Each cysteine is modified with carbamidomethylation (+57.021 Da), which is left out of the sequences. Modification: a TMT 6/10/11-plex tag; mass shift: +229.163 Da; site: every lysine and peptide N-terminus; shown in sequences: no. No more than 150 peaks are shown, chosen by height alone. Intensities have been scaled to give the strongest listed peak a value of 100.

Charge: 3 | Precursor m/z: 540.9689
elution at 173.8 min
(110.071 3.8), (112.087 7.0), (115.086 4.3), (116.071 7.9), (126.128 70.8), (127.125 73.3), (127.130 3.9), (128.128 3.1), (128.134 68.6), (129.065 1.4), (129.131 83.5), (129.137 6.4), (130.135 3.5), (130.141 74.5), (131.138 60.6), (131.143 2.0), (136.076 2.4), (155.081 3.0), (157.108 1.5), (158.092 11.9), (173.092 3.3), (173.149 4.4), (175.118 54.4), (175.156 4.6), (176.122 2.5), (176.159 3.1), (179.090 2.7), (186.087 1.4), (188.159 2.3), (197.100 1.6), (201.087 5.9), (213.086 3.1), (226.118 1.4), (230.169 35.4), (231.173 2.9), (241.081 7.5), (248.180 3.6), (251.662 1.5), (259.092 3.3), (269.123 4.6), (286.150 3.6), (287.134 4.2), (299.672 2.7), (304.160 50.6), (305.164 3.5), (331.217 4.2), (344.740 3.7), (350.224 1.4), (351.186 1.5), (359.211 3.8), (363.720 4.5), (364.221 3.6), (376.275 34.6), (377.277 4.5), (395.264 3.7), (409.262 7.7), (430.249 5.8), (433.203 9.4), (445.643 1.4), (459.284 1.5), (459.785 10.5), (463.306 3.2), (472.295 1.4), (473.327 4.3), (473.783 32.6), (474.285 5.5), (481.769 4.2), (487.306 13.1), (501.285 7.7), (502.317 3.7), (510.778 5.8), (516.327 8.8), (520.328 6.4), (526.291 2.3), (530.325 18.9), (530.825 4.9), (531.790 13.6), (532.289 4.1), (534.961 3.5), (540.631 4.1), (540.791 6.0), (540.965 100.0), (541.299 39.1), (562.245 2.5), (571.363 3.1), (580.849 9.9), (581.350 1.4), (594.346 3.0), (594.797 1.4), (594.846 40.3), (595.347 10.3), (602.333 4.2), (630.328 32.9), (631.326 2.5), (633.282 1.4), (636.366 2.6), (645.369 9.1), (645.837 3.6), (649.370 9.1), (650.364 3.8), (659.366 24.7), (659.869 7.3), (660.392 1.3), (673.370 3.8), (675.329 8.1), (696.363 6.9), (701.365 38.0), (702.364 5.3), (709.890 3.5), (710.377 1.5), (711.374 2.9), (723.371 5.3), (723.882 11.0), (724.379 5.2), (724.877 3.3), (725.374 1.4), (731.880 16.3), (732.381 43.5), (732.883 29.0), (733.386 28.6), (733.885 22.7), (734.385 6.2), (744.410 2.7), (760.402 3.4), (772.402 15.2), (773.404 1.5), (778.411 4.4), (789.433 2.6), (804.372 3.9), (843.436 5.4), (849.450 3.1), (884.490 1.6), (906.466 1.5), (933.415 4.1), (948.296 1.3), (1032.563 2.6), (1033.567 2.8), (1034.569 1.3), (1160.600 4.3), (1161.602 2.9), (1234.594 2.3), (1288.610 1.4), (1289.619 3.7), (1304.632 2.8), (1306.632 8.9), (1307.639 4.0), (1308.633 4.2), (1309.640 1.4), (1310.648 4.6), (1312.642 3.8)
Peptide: TKEELEEER (near certain)
Modifications: only the fixed ones
Calculated monoisotopic mass: 1619.8772 Da
Share of listed intensity explained: 61%
Backbone bonds with an ion: 8 of 8
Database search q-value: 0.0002
Peak identities:
112.087,Imm-R-NH3
126.128,reporter ion
127.125,reporter ion
127.130,reporter ion
128.128,reporter ion
128.134,reporter ion
129.131,reporter ion
129.137,reporter ion
130.135,reporter ion
130.141,reporter ion
131.138,reporter ion
131.143,reporter ion
157.108,y1-H2O
158.092,y1-NH3
175.118,y1
176.122,y1 iso1
230.169,whole tag
231.173,whole tag iso1
286.150,y2-H2O
287.134,y2-NH3
304.160,y2
305.164,y2 iso1
331.217,b1
344.740,b2++
409.262,b3++
433.203,y3
473.783,b4++
474.285,b4++ iso1
530.325,b5++
530.825,b5++ iso1
534.961,prec-H2O+++
540.965,prec+++
541.299,prec+++ iso1
562.245,y4
594.846,b6++
595.347,b6++ iso1
645.837,y8++
650.364,b7-H2O++
659.366,b7++
659.869,b7++ iso1
675.329,y5
723.882,b8++
724.379,b8++ iso1
724.877,b8++ iso2
725.374,b8++ iso3
804.372,y6
933.415,y7

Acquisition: The sample is from Chlamydomonas reinhardtii. The digest was prepared with trypsin. Ion dissociation was performed by HCD.